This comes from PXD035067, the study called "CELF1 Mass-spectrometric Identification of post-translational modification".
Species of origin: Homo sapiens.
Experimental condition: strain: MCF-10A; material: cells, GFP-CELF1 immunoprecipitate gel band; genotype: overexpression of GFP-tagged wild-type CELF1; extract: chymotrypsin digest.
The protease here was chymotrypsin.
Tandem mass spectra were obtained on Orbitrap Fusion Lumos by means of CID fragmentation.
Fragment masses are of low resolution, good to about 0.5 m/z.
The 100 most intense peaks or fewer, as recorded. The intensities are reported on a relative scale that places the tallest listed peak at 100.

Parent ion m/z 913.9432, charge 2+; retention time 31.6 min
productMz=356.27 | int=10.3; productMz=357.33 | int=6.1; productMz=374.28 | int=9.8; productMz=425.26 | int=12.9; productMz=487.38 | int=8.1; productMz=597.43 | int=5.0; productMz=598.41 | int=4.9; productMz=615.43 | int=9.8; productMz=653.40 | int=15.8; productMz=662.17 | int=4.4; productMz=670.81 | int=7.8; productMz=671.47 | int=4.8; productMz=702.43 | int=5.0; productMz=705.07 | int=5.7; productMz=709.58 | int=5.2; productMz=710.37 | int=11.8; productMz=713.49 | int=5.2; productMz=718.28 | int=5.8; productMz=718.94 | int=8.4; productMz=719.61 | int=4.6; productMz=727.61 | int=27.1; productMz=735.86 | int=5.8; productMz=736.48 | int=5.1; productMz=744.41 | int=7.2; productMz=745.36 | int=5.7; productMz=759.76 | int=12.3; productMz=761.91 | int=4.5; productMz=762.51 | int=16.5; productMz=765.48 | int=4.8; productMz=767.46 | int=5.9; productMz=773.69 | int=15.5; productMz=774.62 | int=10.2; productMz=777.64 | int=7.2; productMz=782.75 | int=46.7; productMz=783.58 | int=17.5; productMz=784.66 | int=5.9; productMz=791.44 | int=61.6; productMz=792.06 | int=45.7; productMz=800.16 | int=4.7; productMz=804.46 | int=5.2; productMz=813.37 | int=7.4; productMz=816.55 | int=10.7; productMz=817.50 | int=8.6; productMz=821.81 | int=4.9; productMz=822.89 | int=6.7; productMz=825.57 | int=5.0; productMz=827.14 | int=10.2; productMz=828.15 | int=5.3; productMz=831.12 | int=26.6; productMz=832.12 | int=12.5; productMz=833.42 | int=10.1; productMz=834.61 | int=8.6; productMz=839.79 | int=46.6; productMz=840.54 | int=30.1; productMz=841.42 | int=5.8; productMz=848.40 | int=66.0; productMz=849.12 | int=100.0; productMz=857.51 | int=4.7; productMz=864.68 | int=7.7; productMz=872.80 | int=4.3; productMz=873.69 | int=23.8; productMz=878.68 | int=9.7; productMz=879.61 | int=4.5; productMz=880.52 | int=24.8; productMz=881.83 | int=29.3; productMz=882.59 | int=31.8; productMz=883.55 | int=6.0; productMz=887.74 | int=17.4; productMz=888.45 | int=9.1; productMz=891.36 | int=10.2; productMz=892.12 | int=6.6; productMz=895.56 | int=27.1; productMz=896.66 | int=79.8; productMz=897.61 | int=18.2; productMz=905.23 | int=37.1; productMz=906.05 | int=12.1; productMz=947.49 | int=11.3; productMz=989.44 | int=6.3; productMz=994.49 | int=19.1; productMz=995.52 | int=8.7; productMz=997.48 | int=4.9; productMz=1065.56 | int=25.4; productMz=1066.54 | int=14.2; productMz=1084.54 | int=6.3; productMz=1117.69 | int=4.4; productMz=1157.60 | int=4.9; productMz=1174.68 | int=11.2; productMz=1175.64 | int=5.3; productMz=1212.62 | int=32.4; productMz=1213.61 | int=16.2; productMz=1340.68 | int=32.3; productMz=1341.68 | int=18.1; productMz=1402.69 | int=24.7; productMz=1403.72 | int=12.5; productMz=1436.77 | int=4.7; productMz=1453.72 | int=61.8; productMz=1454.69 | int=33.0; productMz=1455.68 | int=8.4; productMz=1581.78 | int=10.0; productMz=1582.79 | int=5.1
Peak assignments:
  374.28 y(3)
  487.38 y(4)
  615.43 y(5)
  762.51 y(6)
  833.42 y(7)
  947.49 y(8)
  1117.69 y(10)
  1174.68 y(11)
  1402.69 y(13)
  827.14 y(15)^2+
  425.26 b(4)
  653.40 b(6)
  710.37 b(7)
  767.46 b(8)
  880.52 b(9)
  994.49 b(10)
  1065.56 b(11)
  1212.62 b(12)
  1340.68 b(13)
  1453.72 b(14)
  727.61 b(14)^2+
  1581.78 b(15)
  791.44 b(15)^2+
  848.40 b(16)^2+
  356.27 y(3)-18
  597.43 y(5)-18
  744.41 y(6)-18
  1157.60 y(11)-17
  1436.77 b(14)-17
  905.23 p-18^2+
  995.52 b(10) M+1
  1066.54 b(11) M+1
  1175.64 y(11) M+1
  1213.61 b(12) M+1
  1341.68 b(13) M+1
  1403.72 y(13) M+1
  1454.69 b(14) M+1
  1582.79 b(15) M+1
Possible sequences:
* SSLHPMGGLNAM[+15.9949]QLQNL, almost certain, 99%
Chemical formula: C76H127N23O25S2
Calculated mass: 1825.8815 Da
Intensity explained: 45%
Bonds covered: 13 of 16
Protein match: CUGBP Elav-like family member 1 (CELF1, Q92879)
Position in protein: 248-264
Protein's organism: Homo sapiens
Measured neutral mass: 1825.872 Da